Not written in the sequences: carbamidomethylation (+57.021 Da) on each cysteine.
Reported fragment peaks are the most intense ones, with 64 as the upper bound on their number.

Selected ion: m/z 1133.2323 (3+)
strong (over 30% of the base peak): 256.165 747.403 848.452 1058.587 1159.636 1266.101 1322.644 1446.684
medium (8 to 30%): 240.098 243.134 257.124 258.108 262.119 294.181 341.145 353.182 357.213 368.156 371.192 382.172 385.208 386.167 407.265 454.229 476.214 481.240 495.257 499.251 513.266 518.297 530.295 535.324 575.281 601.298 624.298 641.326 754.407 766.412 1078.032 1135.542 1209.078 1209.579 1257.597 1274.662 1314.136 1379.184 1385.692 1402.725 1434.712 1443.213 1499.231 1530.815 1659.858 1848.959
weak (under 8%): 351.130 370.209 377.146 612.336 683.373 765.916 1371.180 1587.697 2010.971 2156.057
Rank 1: AAIEQQLLNFN(+0.98)GSYSTEKQDTPITPDQLFK
Confidence: 98%
PTMs: deamidation on N11
Calculated mass: 3396.6725 Da
Cleavages seen: 20 of 29
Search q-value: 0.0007
Protein match: Transcription termination/antitermination protein NusA (nusA, A3DE47)
Residues: 345-374
Residues whose order the peaks leave open: A1-I3, G12-T16, P22-I23, P25-D26, F29-K30
Assigned peaks:
240.098 int. EQ-H2O
243.134 int. IE
256.165 b3
257.124 int. QQ
258.108 int. EQ
262.119 int. NF
294.181 y2
341.145 int. PDQ
353.182 int. IEQ-H2O
357.213 a4
368.156 int. EQQ-H2O
370.209 int. QQL
371.192 int. IEQ
377.146 int. NFN(+0.98)
385.208 b4
386.167 int. EQQ
407.265 y3
454.229 int. PDQL
495.257 b5-H2O
499.251 int. IEQQ
513.266 b5
518.297 y4-NH3
535.324 y4
601.298 int. PDQLF
624.298 b6-NH3
641.326 b6
747.403 y6
754.407 b7
765.916 y13++
766.412 y13++ isotope
848.452 y7
1058.587 y9
1078.032 y19++
1135.542 y20++
1159.636 y10
1209.078 y21++
1209.579 y21++ isotope
1257.597 y22-NH3++
1266.101 y22++
1274.662 y11
1314.136 y23-NH3++
1322.644 y23++
1379.184 y24++
1385.692 y12-NH3
1402.725 y12
1434.712 y25-NH3++
1443.213 y25++
1530.815 y13
1659.858 y14

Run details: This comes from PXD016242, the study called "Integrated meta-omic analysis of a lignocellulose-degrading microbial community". The digest was prepared with trypsin. MS2 spectra: HCD, acquired on Q Exactive.